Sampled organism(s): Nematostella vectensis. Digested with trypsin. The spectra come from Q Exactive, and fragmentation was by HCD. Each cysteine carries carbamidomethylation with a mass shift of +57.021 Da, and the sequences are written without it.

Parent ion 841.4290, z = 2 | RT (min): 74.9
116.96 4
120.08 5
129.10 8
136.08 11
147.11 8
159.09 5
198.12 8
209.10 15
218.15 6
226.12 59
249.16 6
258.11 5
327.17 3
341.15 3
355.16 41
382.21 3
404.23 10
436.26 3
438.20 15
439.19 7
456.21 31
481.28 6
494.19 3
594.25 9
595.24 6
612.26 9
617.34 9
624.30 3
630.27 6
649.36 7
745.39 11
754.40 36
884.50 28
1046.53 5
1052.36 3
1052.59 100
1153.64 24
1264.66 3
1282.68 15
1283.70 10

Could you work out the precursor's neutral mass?
That works out to 1680.843 Da: (m/z − 1.00728) × 2.

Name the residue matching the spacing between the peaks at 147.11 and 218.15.
The two peaks differ by 71.04; this matches alanine (A), residue mass 71.04.

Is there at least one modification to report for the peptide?
No.

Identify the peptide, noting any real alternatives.
SSPQETPAPAVNVWAK
Confidence in the match: very high

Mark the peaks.
y10 = 1052.59 | int PQ = 226.12 | int PQE = 355.16 | y14²⁺ = 754.40 | int PQET = 456.21 | y8 = 884.50 | y11 = 1153.64 | y12 = 1282.68 | y14-H2O²⁺ = 745.39 | y3 = 404.23 | y5 = 617.34 | b6-H2O = 612.26 | y1 = 147.11 | y1-H2O = 129.10 | int PQ-CO = 198.12 | int PAVNV = 481.28 | b6 = 630.27 | y2 = 218.15 | imm(W) = 159.09 | int QE = 258.11 | y12-H2O = 1264.66 | int PAVN = 382.21 | int PQETPA = 624.30 | int PAPAV = 436.26

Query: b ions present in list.
b6.

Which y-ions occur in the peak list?
y1, y2, y3, y5, y8, y10, y11, y12 and y14.